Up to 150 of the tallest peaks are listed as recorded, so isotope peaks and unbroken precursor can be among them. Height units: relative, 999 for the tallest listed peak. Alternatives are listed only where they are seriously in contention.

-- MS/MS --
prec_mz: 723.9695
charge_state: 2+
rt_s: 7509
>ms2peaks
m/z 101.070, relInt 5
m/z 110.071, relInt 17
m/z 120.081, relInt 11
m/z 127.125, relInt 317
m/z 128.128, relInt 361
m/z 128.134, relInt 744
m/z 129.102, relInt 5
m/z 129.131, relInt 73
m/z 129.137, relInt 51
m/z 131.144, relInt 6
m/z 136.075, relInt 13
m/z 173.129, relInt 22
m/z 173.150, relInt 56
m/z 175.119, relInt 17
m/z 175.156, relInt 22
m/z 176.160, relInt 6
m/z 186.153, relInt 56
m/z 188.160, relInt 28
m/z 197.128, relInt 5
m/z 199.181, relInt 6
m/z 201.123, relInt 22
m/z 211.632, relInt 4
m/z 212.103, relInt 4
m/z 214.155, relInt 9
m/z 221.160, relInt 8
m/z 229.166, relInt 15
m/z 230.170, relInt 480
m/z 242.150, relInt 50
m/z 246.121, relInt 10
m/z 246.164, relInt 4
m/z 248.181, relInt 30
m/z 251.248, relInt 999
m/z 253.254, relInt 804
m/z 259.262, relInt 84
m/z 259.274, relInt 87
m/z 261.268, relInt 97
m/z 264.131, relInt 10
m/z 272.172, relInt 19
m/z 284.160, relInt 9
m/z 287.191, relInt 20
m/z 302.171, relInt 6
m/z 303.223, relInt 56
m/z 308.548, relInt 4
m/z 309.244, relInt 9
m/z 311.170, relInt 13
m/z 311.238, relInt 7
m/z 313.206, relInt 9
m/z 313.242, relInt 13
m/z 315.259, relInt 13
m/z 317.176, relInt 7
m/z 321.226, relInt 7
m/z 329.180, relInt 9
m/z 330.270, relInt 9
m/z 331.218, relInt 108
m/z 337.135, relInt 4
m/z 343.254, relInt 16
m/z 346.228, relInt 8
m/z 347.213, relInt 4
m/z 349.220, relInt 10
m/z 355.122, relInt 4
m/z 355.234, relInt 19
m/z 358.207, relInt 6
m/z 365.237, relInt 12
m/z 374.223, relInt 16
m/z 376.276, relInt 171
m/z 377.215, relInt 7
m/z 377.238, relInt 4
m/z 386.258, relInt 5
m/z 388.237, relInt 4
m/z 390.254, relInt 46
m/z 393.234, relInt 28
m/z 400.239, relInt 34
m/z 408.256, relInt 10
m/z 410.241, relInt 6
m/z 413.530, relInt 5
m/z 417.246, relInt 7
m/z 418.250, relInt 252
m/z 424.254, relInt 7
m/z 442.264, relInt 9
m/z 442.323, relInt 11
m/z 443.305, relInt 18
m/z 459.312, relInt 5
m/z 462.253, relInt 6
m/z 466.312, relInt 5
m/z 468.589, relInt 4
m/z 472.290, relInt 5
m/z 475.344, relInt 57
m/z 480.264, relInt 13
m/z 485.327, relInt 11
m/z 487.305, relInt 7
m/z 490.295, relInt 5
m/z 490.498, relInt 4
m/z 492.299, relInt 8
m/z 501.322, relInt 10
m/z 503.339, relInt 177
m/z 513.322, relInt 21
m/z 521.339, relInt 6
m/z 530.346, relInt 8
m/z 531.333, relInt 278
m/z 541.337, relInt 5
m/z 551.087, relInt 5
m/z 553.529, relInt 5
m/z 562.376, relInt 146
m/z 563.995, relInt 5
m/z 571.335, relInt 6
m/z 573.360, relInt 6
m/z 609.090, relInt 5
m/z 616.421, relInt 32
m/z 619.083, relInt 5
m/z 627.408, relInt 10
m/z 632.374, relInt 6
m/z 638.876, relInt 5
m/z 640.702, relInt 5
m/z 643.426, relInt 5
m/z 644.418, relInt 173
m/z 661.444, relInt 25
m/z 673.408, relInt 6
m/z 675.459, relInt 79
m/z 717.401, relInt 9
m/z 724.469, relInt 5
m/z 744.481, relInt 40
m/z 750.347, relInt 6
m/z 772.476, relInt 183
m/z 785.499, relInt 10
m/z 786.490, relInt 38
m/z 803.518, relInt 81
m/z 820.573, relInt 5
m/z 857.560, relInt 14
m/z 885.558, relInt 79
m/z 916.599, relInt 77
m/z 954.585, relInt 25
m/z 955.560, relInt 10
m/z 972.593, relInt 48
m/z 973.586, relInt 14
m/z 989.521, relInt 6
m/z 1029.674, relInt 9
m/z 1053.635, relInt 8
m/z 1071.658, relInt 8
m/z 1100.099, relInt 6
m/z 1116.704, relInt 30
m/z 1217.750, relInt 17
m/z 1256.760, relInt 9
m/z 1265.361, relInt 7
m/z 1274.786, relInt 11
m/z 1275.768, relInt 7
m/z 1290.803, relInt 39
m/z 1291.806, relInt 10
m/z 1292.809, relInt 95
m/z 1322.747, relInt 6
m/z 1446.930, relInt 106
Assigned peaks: 376.28 y1 +K[+229.1629], 475.34 y2 +V, 562.38 y3 +S, 675.46 y4 +L, 803.52 y5 +Q, 916.60 y6 +I, 331.22 b1 +[+229.1629]-T, 418.25 b2 +S, 531.33 b3 +I, 644.42 b4 +I, 772.48 b5 +Q, 885.56 b6 +L, 972.59 b7 +S, 1071.66 b8 +V, 786.49 y5-NH3, 400.24 b2-H2O, 513.32 b3-H2O, 954.59 b7-H2O, 955.56 b7-NH3, 303.22 a1, 390.25 a2, 503.34 a3, 616.42 a4, 744.48 a5, 857.56 a6, 1446.93 prec, 311.17 int(QLS-H2O), 329.18 int(QLS), 355.23 int(IIQ), 442.26 int(SIIQ), 101.07 imm(Q), 230.17 tag ion, 127.13 reporter ion, 128.13 reporter ion, 128.13 reporter ion, 129.13 reporter ion, 129.14 reporter ion, 131.14 reporter ion
Call: [+229.1629]-TSIIQLSVK[+229.1629]
Est. probability: 99%
Mods: a TMT 6/10/11-plex tag on the N-terminus and a TMT 6/10/11-plex tag on K9 | Molecular formula: C60[13C]8H121N13[15N]2O18 | Precursor mass error: +1.5 ppm | Cleavages seen: 8 of 8 | Species: Mytilus galloprovincialis | Precursor neutral mass: 1445.924 Da

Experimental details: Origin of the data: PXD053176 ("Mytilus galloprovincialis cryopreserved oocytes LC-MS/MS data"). Sample origin: Mytilus galloprovincialis. Sample conditions: material: oocytes; multiplexed conditions: seawater control, DMSO 1.5 M, ethylene glycol 1.5 M, each cryoprotectant with flash freezing or monitored slow freezing; fraction: 8. The protease here was trypsin. Tandem mass spectra were obtained on LTQ Orbitrap Elite.